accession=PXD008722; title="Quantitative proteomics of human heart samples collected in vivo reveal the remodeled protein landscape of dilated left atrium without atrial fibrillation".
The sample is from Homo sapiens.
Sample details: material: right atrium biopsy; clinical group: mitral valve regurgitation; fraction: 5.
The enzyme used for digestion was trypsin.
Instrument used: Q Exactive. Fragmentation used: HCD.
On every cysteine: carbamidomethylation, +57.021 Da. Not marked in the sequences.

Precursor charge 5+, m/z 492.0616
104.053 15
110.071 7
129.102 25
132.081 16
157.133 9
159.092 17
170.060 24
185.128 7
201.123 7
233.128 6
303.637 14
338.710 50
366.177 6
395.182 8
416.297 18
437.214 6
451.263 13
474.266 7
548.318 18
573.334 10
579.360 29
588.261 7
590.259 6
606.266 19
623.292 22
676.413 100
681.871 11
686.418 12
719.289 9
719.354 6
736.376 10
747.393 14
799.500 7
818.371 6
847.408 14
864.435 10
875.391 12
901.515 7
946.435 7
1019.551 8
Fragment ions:
y3 416.297
y4 579.360
y5 676.413
y5++ 338.710
y8 1019.551
y11++ 681.871
y12++ 747.393
b3 395.182
b5 623.292
b6 736.376
b8 864.435
y1-H2O 129.102
internal-HLD 366.177
internal-AHLD 437.214
immonium M 104.053
immonium H 110.071
immonium W 159.092
Candidate: WAHLDIAGVMTNKDEVPYLRK [almost certain, 99%]
Modifications: none
Explained intensity: 60%
Bond coverage: 10 of 20
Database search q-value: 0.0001
Source protein: Cytosol aminopeptidase (LAP3, P28838)
Position in protein: 477-497
Observed mass: 2455.272 Da
Order not fixed by the main ion series: W1-H3, L4-D5, A7-G8, T11-K13, D14-V16, L19-K21
Probable second peptide in the scan: ALILVGLER (2+), giving b2 185.128, y4 474.266, y5 573.334, y6 686.418, y7 799.500